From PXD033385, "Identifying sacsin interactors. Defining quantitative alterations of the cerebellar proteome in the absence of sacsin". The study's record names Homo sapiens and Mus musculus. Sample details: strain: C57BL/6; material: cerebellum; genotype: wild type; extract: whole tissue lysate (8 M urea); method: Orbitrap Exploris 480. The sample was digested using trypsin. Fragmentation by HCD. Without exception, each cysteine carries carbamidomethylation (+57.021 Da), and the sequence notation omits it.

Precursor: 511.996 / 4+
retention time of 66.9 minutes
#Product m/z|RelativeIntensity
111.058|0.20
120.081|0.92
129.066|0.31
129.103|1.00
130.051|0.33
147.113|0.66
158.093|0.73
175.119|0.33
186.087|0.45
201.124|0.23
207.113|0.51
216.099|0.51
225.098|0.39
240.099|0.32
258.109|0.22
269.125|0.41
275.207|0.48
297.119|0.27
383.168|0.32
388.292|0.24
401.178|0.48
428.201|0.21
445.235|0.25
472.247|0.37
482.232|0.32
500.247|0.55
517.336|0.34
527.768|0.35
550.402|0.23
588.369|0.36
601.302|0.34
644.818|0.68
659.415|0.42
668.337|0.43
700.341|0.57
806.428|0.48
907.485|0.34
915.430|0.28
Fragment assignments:
147.113	y1
275.207	y2
388.292	y3
517.336	y4
588.369	y5
659.415	y6
907.485	y8
527.768	y9^2
601.302	y10^2
644.818	y11^2
186.087	b2
401.178	b4
500.247	b5
129.103	y1-H2O
269.125	b3-H2O
383.168	b4-H2O
482.232	b5-H2O
158.093	a2
216.099	internal TN
240.099	internal EQ-H2O
258.109	internal EQ
120.081	imm(F)
ID: NATNVEQSFM[Oxidation]TM[Oxidation]AAEIKK, 0.99
Chemical formula: C85H141N23O31S2
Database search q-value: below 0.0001
Observed mass: 2043.955 Da
Residues the ladder does not order: N1-A2, T3-N4, E6-Q7, T11-M12